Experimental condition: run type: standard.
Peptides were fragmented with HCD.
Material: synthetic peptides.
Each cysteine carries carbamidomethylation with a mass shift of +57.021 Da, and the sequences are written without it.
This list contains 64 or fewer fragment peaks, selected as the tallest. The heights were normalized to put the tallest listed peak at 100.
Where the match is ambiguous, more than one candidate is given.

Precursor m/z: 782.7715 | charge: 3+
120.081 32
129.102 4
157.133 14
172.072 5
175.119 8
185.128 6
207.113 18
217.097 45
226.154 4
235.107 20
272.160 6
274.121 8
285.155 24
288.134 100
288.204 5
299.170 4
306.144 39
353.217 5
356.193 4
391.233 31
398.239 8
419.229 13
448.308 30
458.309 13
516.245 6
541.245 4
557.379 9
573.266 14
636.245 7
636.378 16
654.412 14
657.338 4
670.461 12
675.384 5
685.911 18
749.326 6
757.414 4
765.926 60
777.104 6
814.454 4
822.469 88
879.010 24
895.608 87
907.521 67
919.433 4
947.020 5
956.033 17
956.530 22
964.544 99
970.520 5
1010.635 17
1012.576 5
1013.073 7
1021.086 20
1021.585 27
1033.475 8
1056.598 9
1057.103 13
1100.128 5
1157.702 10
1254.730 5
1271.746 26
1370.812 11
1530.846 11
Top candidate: FSAINGLLCVNFDPKLVAVLR - 0.99
Mods: only the fixed ones | Molecular formula: C108H176N28O28S | Calculated monoisotopic mass: 2345.2930 Da | Mass error: -0.1 ppm | Explained intensity: 93% | Order not fixed by the main ion series: P14-K15, A18-V19
Fragment assignments: 120.081 F immonium, 157.133 AI-CO internal, 172.072 NG internal, 175.119 y1, 185.128 AI internal, 207.113 a2, 217.097 b2-H2O, 226.154 PK internal, 235.107 b2, 272.160 SAI internal, 274.121 LC internal, 285.155 ING internal, 288.134 b3-H2O, 288.204 y2, 299.170 AIN internal, 306.144 b3, 356.193 AING internal, 391.233 a4, 398.239 INGL internal, 419.229 b4, 448.308 y8++, 458.309 y4, 516.245 b5-NH3, 557.379 y5, 573.266 b6-NH3, 636.378 y11++, 670.461 y6, 685.911 y12++, 757.414 y13-NH3++, 765.926 y13++, 822.469 y14++, 879.010 y15++, 895.608 y8, 907.521 y16++, 956.033 y17-NH3++, 956.530 y17-NH3++ isotope, 964.544 y17++, 1010.635 y9, 1012.576 y18-NH3++, 1013.073 y18-NH3++ isotope, 1021.086 y18++, 1021.585 y18++ isotope, 1056.598 y19++, 1057.103 y19++ isotope, 1100.128 y20++, 1157.702 y10, 1254.730 y11-NH3, 1271.746 y11, 1370.812 y12, 1530.846 y13